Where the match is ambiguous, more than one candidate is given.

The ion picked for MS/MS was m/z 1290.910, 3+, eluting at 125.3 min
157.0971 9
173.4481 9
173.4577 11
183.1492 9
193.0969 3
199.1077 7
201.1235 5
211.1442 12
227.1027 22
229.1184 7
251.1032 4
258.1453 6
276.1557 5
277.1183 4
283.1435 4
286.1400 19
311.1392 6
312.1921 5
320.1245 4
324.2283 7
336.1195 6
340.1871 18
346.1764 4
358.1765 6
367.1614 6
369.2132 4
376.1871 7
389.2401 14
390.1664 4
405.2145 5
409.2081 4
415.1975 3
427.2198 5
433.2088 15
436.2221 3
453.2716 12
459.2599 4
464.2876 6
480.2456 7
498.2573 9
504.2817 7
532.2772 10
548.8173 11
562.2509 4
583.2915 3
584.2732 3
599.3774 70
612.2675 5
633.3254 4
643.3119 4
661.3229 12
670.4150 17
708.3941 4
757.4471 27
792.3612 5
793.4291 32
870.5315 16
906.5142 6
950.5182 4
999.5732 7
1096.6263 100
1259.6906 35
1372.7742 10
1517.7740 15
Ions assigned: {"276.16": "y2", "389.24": "y3", "599.38": "y5", "670.42": "y6", "757.45": "y7", "870.53": "y8", "999.57": "y9", "1096.63": "y10", "548.82": "y10++", "1259.69": "y11", "1372.77": "y12", "157.10": "b2", "286.14": "b3", "433.21": "b4", "532.28": "b5", "661.32": "b6", "792.36": "b7", "415.20": "b4-H2O", "643.31": "b6-H2O", "258.15": "a3", "405.21": "a4", "504.28": "a5", "633.33": "a6", "183.15": "int. PI-CO", "199.11": "int. PE-CO", "201.12": "int. SL", "211.14": "int. PI", "227.10": "int. PE", "229.12": "int. VE", "251.10": "int. SY", "277.12": "int. EF", "324.23": "int. PIL", "340.19": "int. PEI", "358.18": "int. VEF-H2O", "369.21": "int. ISAP", "376.19": "int. VEF", "390.17": "int. YPE", "427.22": "int. PEIS", "453.27": "int. PILE", "498.26": "int. PEISA"}
Best hit: GVEFVEMNDC(cam)DNC(cam)C(cam)GFGGSYSLLYPEISAPILEK
Reliability: 0.90
Elemental formula: C168H252N40O57S4
Calculated monoisotopic mass: 3869.6933 Da
Bond coverage: 16 of 33
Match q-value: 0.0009
Taxon: Fusobacterium nucleatum
Order taken from the database: G1-V2, N8-L22, P30-I31, E33-K34

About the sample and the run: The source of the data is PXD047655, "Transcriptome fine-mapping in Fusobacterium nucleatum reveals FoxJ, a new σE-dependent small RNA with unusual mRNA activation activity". Organism of origin: Fusobacterium nucleatum subsp. nucleatum ATCC 23726. Experimental condition: strain: ATCC 23726; material: cells; genome: NZ_CP028109.1. Proteolysis: trypsin. How were the spectra acquired? On Orbitrap Fusion, using HCD.